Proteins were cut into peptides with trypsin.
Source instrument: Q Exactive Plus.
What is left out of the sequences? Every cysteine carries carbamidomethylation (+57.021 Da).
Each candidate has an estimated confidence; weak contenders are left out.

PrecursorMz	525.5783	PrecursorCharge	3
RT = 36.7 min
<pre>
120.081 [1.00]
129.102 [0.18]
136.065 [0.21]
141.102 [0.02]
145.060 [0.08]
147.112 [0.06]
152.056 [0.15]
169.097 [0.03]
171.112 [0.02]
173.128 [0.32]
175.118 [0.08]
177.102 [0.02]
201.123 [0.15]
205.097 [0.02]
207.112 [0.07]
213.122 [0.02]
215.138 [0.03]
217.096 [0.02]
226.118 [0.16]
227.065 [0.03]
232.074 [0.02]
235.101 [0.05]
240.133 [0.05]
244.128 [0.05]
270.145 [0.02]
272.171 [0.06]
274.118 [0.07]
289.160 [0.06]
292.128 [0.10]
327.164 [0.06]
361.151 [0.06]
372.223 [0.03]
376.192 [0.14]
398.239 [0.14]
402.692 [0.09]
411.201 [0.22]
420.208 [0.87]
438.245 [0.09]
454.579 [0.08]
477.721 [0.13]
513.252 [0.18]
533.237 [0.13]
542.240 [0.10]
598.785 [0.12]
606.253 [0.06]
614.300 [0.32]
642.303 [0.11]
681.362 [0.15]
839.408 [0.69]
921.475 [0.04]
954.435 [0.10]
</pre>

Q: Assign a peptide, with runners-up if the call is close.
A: SGFSLEDPQTHSNR [99%]

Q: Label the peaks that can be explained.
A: 120.081 immonium F; 145.060 b2; 173.128 internal SL-CO; 175.118 y1; 177.102 internal GF-CO; 201.123 internal SL; 205.097 internal GF; 226.118 internal PQ; 274.118 b3-H2O; 289.160 y2; 292.128 b3; 327.164 internal PQT; 361.151 b4-H2O; 376.192 y3; 411.201 y7-H2O++; 420.208 y7++; 477.721 y8++; 513.252 y4; 533.237 y9-H2O++; 542.240 y9++; 598.785 y10++; 614.300 y5; 642.303 y11++; 839.408 y7; 954.435 y8

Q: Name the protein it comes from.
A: Heat shock protein HSP 90-beta (HSP90AB1, P08238), residues 666 to 679.